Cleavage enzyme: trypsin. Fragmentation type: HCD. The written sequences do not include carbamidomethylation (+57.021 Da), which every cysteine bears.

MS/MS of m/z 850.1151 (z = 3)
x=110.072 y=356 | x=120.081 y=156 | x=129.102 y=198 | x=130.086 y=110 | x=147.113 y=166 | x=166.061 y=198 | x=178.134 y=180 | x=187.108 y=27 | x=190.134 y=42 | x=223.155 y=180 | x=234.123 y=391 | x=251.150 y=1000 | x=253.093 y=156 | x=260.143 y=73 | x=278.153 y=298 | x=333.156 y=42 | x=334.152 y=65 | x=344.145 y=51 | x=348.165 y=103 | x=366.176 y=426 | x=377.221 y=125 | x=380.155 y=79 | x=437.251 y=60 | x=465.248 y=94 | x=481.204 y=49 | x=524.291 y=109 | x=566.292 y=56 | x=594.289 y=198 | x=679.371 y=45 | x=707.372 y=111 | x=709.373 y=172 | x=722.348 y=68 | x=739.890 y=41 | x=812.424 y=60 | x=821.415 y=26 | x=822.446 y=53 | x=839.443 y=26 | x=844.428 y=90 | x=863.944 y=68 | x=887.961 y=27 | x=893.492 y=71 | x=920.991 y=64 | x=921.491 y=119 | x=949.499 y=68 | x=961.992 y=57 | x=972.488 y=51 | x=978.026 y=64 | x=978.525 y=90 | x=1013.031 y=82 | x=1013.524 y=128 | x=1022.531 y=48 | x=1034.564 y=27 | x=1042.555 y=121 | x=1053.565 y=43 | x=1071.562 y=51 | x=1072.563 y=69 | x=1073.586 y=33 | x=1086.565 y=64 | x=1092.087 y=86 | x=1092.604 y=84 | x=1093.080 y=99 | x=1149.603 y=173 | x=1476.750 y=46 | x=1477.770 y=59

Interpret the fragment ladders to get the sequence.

Precursor (3+) at m/z 850.1151: neutral mass 2547.323 Da.

The y ions, taken from the C-terminus, build up from water plus a proton (19.018):
y1 147.113: +128.095 = K
y2 278.153: +131.040 = M
y3 377.221: +99.068 = V
y4 524.291: +147.070 = F
y6 709.373: +185.082 = a gap that fits A + N, or G + Q (order open)
y7 822.446: +113.073 = L/I
y8 893.492: +71.046 = A
y9 1022.531: +129.039 = E
y ion 1477.770: +455.239 = an unread stretch
From: last y ion; to: whole peptide (MH+); difference: 1070.56 = an unread stretch

b ladder as read from the N-terminus, with a proton (1.007) as the base:
b2 251.150: +250.143 = a gap that fits H + L/I (order open)
b3 366.176: +115.026 = D
b4 465.248: +99.072 = V
b5 594.289: +129.041 = E
b6 707.372: +113.083 = L/I
b7 844.428: +137.056 = H
b8 972.488: +128.060 = Q
b9 1071.562: +99.074 = V

Reading, N- to C-terminus: (250.143 Da)DVELHQV(455.239 Da)EAL(185.082 Da)FVMK (unresolved stretches are given as masses). L = Leu or Ile.

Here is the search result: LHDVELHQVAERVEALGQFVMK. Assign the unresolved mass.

250.143 Da is LH, whose residues add up to 250.143.
455.239 Da is AERV, whose residues add up to 455.249.
185.082 Da is GQ, whose residues add up to 185.080.
Total: 2547.327 Da calculated, 2547.323 Da from the precursor.

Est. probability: 0.99
Assignments: 147.113 (y1), 278.153 (y2), 377.221 (y3), 524.291 (y4), 709.373 (y6), 822.446 (y7), 893.492 (y8), 1022.531 (y9), 1477.770 (y13), 921.491 (y16 2+), 978.026 (y17 2+), 1042.555 (y18 2+), 1092.087 (y19 2+), 1149.603 (y20 2+), 812.424 (y21 3+), 251.150 (b2), 366.176 (b3), 465.248 (b4), 594.289 (b5), 707.372 (b6), 844.428 (b7), 972.488 (b8), 1071.562 (b9), 863.944 (b15 2+), 1013.031 (b18 2+), 1086.565 (b19 2+), 129.102 (y1-H2O), 130.086 (y1-NH3), 260.143 (y2-H2O), 348.165 (b3-H2O), 223.155 (a2), 437.251 (a4), 566.292 (a5), 253.093 (int HD), 333.156 (int GQF), 344.145 (int DVE), 481.204 (int HDVE), 110.072 (imm. H), 120.081 (imm. F), 978.525 (y17 2+ iso1), 1013.524 (b18 2+ iso1)